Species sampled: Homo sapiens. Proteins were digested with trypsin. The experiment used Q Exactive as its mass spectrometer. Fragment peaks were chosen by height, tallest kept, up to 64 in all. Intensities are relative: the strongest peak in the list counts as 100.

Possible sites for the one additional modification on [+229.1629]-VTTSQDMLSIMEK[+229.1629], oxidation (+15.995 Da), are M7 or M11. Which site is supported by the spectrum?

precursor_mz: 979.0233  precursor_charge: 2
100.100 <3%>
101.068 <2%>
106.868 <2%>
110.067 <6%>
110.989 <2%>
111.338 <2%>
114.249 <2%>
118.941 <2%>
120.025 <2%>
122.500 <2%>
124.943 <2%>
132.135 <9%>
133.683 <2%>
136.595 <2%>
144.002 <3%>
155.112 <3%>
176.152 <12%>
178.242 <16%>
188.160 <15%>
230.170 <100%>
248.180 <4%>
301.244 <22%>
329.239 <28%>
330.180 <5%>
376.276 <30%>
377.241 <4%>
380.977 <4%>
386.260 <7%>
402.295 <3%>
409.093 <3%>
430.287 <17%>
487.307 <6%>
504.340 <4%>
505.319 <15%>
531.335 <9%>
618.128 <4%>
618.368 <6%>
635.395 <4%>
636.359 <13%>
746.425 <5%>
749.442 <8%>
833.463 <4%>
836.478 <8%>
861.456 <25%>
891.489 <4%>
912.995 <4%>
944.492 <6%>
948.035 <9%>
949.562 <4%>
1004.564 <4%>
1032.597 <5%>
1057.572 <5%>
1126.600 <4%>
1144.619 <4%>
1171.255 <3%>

Checked against y3 at 636.359, y4 at 749.442 and y5 at 836.478: M7 fits, no fit for M11. The residue carrying it is M7: [+229.1629]-VTTSQDM[+15.9949]LSIMEK[+229.1629].

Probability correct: 0.99
Explained peaks: 230.170 [whole tag], 376.276 [y1], 329.239 [b1], 861.456 [b6], 301.244 [a1], 430.287 [b2], 505.319 [y2], 636.359 [y3], 531.335 [b3], 836.478 [y5], 749.442 [y4], 944.492 [b7-CH4SO], 618.368 [b4], 487.307 [y2-H2O], 1057.572 [b8-CH4SO], 746.425 [b5], 1032.597 [y7-CH4SO], 949.562 [y6], 833.463 [a6], 402.295 [a2]